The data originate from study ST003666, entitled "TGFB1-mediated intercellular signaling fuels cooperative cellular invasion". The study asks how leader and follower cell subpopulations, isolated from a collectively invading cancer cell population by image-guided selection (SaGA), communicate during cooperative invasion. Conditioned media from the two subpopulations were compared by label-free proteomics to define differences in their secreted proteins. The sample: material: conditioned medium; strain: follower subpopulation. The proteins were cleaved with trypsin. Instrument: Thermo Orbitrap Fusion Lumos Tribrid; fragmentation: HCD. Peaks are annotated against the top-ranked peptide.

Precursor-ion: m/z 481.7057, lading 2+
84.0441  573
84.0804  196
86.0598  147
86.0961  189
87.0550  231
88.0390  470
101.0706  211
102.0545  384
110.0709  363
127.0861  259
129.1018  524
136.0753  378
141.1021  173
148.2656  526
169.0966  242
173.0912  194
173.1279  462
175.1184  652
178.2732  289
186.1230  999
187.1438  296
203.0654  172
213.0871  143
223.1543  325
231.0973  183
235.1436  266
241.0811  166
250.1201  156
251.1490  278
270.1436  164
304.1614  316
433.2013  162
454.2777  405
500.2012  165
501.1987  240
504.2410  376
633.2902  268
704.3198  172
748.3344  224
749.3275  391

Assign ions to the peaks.
ion	m/z
y1 +R	175.12
y2 +E	304.16
y3 +E	433.20
y4 +A	504.24
y6 +AE	704.32
b2-H2O	241.08
a1	102.05
a2	231.10
imm. E-H2O	84.04

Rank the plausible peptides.
- EEAEAEER: secure

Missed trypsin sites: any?
There are none.

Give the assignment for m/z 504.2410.
m/z 504.2410 is labelled y4, which refers to the last 4 residues (AEER), charge 1+.

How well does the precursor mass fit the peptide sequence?
The theoretical m/z is 481.7067, which gives an error of -2.1 ppm.